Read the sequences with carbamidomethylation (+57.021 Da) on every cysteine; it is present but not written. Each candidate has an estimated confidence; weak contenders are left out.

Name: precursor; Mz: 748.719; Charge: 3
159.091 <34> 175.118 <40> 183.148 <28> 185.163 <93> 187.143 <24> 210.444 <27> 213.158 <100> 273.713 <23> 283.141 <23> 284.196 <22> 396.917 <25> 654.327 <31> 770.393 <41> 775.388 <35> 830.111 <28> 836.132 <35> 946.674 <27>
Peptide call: IVLACSFGAEDVVLLDMVHR
Match confidence: 60%
Runners-up: none
Measured neutral mass: 2243.135 Da
Interpreted peaks:
mz,ion
175.118,y1
185.163,a2
213.158,b2
284.196,internal-VLA
770.393,y6

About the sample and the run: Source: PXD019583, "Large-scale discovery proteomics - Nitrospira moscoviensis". Derived from Nitrospira moscoviensis. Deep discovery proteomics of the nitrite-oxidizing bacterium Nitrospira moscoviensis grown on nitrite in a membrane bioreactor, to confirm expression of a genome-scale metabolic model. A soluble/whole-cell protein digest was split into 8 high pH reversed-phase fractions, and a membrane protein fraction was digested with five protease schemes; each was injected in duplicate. Conditions of this sample: run type: fraction series; strain: M-1; genome: NZ_CP011801.1; material: cells; medium: NOB mineral salts medium with nitrite; setting: membrane bioreactor, steady state; extract: soluble protein fraction, high pH reversed-phase fractionated; fraction: high pH fraction 7. Digestion: trypsin. Which instrument? Q Exactive.